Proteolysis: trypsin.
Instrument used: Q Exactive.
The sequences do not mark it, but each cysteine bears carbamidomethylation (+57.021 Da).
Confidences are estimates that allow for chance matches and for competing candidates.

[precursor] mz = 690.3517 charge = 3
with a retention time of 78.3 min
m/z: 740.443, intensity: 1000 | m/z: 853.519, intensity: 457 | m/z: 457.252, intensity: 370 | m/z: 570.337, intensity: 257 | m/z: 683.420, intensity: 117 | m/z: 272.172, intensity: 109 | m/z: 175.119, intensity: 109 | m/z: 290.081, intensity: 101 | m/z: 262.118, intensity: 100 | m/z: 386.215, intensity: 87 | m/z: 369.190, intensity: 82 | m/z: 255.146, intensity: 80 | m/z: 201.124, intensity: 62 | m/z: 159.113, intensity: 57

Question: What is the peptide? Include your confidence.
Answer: ECVNFASFNFLGLLANPR
Est. probability: 0.99

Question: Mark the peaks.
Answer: y1+ at 175.119; y2+ at 272.172; y3+ at 386.215; y4+ at 457.252; y5+ at 570.337; y6+ at 683.420; y7+ at 740.443; y8+ at 853.519; b2+ at 290.081; y2-NH3+ at 255.146; y3-NH3+ at 369.190; int. NF at 262.118